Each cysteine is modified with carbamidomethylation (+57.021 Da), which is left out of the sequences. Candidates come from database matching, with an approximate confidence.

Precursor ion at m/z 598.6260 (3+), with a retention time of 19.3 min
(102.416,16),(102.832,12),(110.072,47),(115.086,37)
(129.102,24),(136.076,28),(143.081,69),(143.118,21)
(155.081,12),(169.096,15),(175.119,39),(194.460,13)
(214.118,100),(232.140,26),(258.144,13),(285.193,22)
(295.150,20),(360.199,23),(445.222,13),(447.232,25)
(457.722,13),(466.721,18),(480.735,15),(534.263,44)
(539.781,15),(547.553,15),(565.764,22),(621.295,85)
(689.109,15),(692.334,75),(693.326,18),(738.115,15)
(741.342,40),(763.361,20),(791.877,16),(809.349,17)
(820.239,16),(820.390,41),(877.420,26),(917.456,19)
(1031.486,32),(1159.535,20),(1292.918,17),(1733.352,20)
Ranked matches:
1) AAAVGAGHGAGGPGAASSSGGAR (prob. 99%)
Modifications: none; Chemical formula: C71H116N28O27; Calculated monoisotopic mass: 1792.8565 Da; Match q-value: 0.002; Source protein: Solute carrier family 35 member E1 (SLC35E1, Q96K37); Protein's organism: Homo sapiens; Order not shown by the fragments: G5-H8, A10-G11, P13-G14, G20-A22
Matched peaks:
(102.416,16) <n/a>,(102.832,12) <n/a>,(110.072,47) <imm. H>,(115.086,37) <a(2)>
(129.102,24) <n/a>,(136.076,28) <n/a>,(143.081,69) <b(2)>,(143.118,21) <n/a>
(155.081,12) <int. GP>,(169.096,15) <n/a>,(175.119,39) <y(1)>,(194.460,13) <n/a>
(214.118,100) <b(3)>,(232.140,26) <n/a>,(258.144,13) <n/a>,(285.193,22) <n/a>
(295.150,20) <n/a>,(360.199,23) <y(4)>,(445.222,13) <n/a>,(447.232,25) <y(5)>
(457.722,13) <n/a>,(466.721,18) <n/a>,(480.735,15) <n/a>,(534.263,44) <y(6)>
(539.781,15) <n/a>,(547.553,15) <n/a>,(565.764,22) <n/a>,(621.295,85) <y(7)>
(689.109,15) <n/a>,(692.334,75) <b(9)>,(693.326,18) <n/a>,(738.115,15) <n/a>
(741.342,40) <y(19)(2+)>,(763.361,20) <y(9)>,(791.877,16) <n/a>,(809.349,17) <n/a>
(820.239,16) <n/a>,(820.390,41) <b(11)>,(877.420,26) <b(12)>,(917.456,19) <y(11)>
(1031.486,32) <b(14)>,(1159.535,20) <y(15)>,(1292.918,17) <n/a>,(1733.352,20) <n/a>

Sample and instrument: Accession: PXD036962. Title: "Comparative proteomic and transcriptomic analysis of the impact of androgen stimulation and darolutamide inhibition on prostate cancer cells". The origin of the sample is Homo sapiens. Sample conditions: strain: VCaP; material: prostate cancer cell line. Proteins were subjected to digestion with trypsin. Fragmentation: HCD; instrument: Q Exactive Plus.